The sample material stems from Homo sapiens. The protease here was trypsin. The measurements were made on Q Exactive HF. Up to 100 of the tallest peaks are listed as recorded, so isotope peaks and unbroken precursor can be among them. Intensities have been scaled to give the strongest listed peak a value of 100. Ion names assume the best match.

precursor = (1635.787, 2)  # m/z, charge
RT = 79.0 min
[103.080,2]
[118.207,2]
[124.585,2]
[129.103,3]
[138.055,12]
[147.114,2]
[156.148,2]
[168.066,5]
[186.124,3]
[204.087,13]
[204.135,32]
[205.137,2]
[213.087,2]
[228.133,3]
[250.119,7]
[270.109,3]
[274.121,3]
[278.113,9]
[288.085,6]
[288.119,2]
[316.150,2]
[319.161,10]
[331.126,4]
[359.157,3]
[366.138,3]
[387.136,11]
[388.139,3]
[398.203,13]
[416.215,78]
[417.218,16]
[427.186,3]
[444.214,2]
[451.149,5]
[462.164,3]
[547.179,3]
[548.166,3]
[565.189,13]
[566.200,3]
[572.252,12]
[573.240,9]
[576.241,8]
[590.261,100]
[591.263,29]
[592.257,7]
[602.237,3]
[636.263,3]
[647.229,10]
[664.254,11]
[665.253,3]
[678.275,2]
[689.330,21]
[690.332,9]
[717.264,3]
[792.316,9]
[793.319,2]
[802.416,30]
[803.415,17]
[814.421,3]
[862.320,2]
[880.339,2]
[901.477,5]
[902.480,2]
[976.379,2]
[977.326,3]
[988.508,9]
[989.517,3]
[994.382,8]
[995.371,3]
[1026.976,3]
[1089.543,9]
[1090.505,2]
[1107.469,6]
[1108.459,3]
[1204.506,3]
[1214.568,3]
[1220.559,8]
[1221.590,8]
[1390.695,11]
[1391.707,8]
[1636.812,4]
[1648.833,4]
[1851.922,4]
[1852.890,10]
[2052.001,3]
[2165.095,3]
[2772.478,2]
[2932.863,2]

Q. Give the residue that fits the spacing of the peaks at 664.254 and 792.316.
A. The gap comes to 128.062. The residue that fits is glutamine (Q), residue mass 128.059.

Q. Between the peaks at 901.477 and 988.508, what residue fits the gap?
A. The two peaks differ by 87.031; this matches serine (S), residue mass 87.032.

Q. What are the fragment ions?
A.
* 147.114 = y1
* 204.135 = y2
* 319.161 = y3
* 416.215 = y4
* 590.261 = y5
* 689.330 = y6
* 802.416 = y7
* 901.477 = y8
* 988.508 = y9
* 1089.543 = y10
* 1390.695 = y13
* 1851.922 = y18
* 278.113 = b2
* 565.189 = b5
* 664.254 = b6
* 792.316 = b7
* 994.382 = b9
* 1107.469 = b10
* 1220.559 = b11
* 129.103 = y1-H2O
* 186.124 = y2-H2O
* 398.203 = y4-H2O
* 572.252 = y5-H2O
* 573.240 = y5-NH3
* 547.179 = b5-H2O
* 548.166 = b5-NH3
* 647.229 = b6-NH3
* 862.320 = b8-NH3
* 976.379 = b9-H2O
* 250.119 = a2
* 636.263 = a6
* 213.087 = int. PD
* 228.133 = int. VQ
* 270.109 = int. PDG
* 274.121 = int. VC(pam)
* 288.085 = int. DGD
* 316.150 = int. SDI
* 331.126 = int. QSD
* 387.136 = int. C(pam)PD
* 451.149 = int. YDGD
* 205.137 = y2 isotope
* 388.139 = int. C(pam)PD isotope
* 417.218 = y4 isotope
* 591.263 = y5 isotope
* 665.253 = b6 isotope
* 690.332 = y6 isotope
* 793.319 = b7 isotope
* 803.415 = y7 isotope
* 902.480 = y8 isotope
* 989.517 = y9 isotope
* 1391.707 = y13 isotope

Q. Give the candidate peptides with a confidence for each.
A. NYDGDVQSDILAQGFGSLGLMTSVLVC(pam)PDGK
Estimated probability: 0.90